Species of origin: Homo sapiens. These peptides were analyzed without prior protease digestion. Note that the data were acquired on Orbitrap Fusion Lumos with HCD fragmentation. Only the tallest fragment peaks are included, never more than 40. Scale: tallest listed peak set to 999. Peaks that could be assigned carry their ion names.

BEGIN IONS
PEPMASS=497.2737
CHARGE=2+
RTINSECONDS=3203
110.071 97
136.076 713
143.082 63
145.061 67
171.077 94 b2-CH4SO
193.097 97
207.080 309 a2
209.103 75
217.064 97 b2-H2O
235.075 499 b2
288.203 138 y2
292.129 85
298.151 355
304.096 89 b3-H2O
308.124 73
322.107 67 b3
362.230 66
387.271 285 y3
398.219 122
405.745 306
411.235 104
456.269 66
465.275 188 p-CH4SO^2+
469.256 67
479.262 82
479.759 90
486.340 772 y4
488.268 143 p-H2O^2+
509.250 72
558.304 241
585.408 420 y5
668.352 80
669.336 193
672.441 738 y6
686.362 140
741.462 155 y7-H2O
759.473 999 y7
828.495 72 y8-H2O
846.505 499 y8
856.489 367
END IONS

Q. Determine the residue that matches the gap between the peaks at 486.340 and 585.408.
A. The two peaks differ by 99.068; this matches valine (V), residue mass 99.068.

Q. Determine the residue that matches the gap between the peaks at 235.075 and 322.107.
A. A difference of 87.032 is observed; it matches serine (S), residue mass 87.032.

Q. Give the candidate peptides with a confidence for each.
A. M(ox)SSSVVVRL
Certainty: 99%
Probably mixed in: SGYQFIHAA (2+), giving b2 145.06, y3 298.15, b3 308.12, y4 411.24, y5 558.30, y6 686.36